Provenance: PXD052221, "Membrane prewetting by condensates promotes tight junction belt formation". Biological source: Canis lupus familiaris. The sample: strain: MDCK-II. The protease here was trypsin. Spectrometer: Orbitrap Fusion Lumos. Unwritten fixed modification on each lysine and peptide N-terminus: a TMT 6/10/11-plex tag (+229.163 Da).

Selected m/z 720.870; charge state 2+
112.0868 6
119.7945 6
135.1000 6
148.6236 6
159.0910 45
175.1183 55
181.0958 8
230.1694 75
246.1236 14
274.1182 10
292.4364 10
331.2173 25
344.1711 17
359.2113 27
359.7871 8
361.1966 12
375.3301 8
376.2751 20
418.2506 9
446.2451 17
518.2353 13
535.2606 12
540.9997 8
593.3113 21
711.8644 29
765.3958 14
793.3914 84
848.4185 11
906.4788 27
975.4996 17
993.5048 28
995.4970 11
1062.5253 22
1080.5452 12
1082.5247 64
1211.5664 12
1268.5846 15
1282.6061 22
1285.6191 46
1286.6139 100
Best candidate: ESFEAISSWR, 99%
Modifications: only the fixed ones
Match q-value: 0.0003
Protein: Ras-related protein Rab-23 (RAB23, A0A8C0MH01)
Protein positions: 95-104
Organism: Canis lupus
Fragment assignments:
m/z 793.3914: b5
m/z 230.1694: intact tag
m/z 1082.5247: y9
m/z 175.1183: y1
m/z 159.0910: immonium W
m/z 711.8644: parent-H2O^2
m/z 993.5048: b7
m/z 359.2113: b1
m/z 906.4788: b6
m/z 331.2173: a1
m/z 1062.5253: b8-H2O
m/z 593.3113: b3
m/z 446.2451: b2
m/z 344.1711: y2-NH3
m/z 975.4996: b7-H2O
m/z 246.1236: int SW-CO
m/z 765.3958: a5
m/z 518.2353: y4-NH3
m/z 1080.5452: b8
m/z 535.2606: y4
m/z 361.1966: y2
m/z 995.4970: y8
m/z 848.4185: y7
m/z 274.1182: int SW
m/z 418.2506: a2
m/z 112.0868: immonium R-NH3